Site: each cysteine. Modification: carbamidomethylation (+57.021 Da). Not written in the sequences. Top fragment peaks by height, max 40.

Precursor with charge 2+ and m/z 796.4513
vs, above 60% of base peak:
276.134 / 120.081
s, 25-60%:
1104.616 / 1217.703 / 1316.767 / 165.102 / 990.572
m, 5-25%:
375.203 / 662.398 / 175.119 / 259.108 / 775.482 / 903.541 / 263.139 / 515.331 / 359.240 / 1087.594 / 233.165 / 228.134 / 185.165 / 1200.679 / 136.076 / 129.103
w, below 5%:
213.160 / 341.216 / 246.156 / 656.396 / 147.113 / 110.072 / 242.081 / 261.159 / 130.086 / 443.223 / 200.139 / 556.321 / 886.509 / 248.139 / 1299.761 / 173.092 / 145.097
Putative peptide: FQVLNSQIFGVLAR [firm]
Mods: none; Theoretical neutral mass: 1590.8882 Da; Precursor error: -0.1 ppm; Intensity explained: 86%; Bond coverage: 11 of 13
Peak identities: {"F immonium": 120.081, "y1": 175.119, "internal-VL-CO": 185.165, "internal-QV-CO": 200.139, "internal-VL": 213.160, "internal-QV": 228.134, "internal-IF-CO": 233.165, "y2": 246.156, "a2": 248.139, "b2-NH3": 259.108, "internal-IF": 261.159, "b2": 276.134, "internal-QVL": 341.216, "y3": 359.240, "b3": 375.203, "internal-LNSQ": 443.223, "y5": 515.331, "y6": 662.398, "y7": 775.482, "y8-NH3": 886.509, "y8": 903.541, "y9": 990.572, "y10-NH3": 1087.594, "y10": 1104.616, "y11-NH3": 1200.679, "y11": 1217.703, "y12": 1316.767}

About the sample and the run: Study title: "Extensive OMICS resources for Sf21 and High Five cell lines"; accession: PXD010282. Species in the dataset: Spodoptera frugiperda and Trichoplusia ni. Sample conditions: strain: Sf21; material: cells; extract: tryptic peptides, high pH reversed-phase prefractionated; method: MaxQuant Andromeda peak list, HCD FTMS. Proteins were digested with trypsin. Fragment m/z values are singly charged equivalents where a charge could be assigned, and as recorded otherwise.